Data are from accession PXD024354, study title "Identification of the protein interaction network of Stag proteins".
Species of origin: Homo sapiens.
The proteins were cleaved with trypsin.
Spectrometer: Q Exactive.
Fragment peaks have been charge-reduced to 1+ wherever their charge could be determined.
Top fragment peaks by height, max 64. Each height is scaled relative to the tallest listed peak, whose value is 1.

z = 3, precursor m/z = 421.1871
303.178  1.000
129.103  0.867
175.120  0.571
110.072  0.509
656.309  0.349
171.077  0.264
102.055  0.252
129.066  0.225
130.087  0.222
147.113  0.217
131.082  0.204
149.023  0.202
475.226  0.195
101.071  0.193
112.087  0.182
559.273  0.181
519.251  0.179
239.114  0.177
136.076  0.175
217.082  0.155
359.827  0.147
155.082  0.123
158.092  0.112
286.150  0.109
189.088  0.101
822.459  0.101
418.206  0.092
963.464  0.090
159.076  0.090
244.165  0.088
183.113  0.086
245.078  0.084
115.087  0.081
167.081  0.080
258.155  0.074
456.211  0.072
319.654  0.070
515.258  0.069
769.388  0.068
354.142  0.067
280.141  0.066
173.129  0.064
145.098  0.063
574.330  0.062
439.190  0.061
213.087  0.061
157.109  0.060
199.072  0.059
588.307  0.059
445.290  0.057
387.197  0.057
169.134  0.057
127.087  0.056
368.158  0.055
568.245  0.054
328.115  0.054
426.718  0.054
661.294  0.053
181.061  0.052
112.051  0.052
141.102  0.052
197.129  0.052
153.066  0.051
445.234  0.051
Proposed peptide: TDEM(+15.99)LHTDQR (0.99)
Monoisotopic mass: 1260.5405 Da
Mass error: -0.8 ppm
Share of listed intensity explained: 44%
Bond coverage: 7 of 9
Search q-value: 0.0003
From protein: AT-rich interactive domain-containing protein 1A (ARID1A, O14497)
Protein's organism: Homo sapiens
Neutral mass: 1260.539 Da
Order taken from the database: T1-D2, E3-M4
Fragment annotation:
101.07: imm. Q
102.06: imm. E
110.07: imm. H
112.09: imm. R-17
157.11: y1-18
158.09: y1-17
175.12: y1
189.09: a2
199.07: b2-18
217.08: b2
286.15: y2-17
303.18: y2
319.65: y5-18^2
328.12: b3-18
354.14: HTD internal
418.21: y3
519.25: y4
656.31: y5
769.39: y6